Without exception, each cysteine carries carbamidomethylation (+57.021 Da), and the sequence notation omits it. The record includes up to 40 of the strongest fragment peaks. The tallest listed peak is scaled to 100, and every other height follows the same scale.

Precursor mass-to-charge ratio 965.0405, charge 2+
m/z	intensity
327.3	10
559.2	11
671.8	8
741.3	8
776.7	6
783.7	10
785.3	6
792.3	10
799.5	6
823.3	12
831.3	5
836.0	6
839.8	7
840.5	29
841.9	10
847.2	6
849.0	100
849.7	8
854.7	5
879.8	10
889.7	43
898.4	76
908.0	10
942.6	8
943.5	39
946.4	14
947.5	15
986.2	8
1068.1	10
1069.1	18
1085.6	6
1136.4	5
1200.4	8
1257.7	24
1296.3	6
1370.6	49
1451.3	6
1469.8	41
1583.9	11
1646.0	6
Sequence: GILSEKTDVSNLIVNLVD (prob. 90%)
Molecular formula: C84H145N21O30
Monoisotopic mass: 1928.0466 Da
Mass error: +10.3 ppm
Share of listed intensity explained: 67%
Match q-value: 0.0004
Order taken from the database: G1-I2, S4-T7, S10-N11
Interpreted peaks: 559.2 y5 | 785.3 y7 | 1085.6 y10 | 1200.4 y11 | 1646.0 y15 | 823.3 y15^2 | 879.8 y16^2 | 943.5 b9 | 1257.7 b12 | 1370.6 b13 | 1469.8 b14 | 1583.9 b15 | 792.3 b15^2 | 849.0 b16^2 | 898.4 b17^2 | 889.7 b17-H2O^2

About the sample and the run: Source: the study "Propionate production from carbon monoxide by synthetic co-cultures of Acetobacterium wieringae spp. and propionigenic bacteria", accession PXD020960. The study's record names Acetobacterium wieringae and Anaerotignum neopropionicum DSM 3847. Cell pellets lysed in SDS buffer with sonication; 60 µg protein run shortly on SDS-PAGE, lane cut into four slices, reduced, alkylated, in-gel trypsin digested, C18 cleanup; nanoLC C18 reversed phase, LTQ-Orbitrap XL positive mode, data-dependent CID MS/MS, label-free quantitation. The sample: strain: Acetobacterium wieringae strain JM + Anaerotignum neopropionicum DSM 3847; material: cell pellet; treatment: carbon monoxide with 20 mM acetate; medium: basal medium with 1 mM formate, 0.1 g/L yeast extract, 20 mM acetate, CO/N2/CO2 (50:30:20) headspace; time: day 15; extract: SDS lysate, in-gel trypsin digest; fraction: gel slice 2. The sample was digested using trypsin. Fragmentation type: CID. MS2 resolution: low (0.5 m/z tolerance).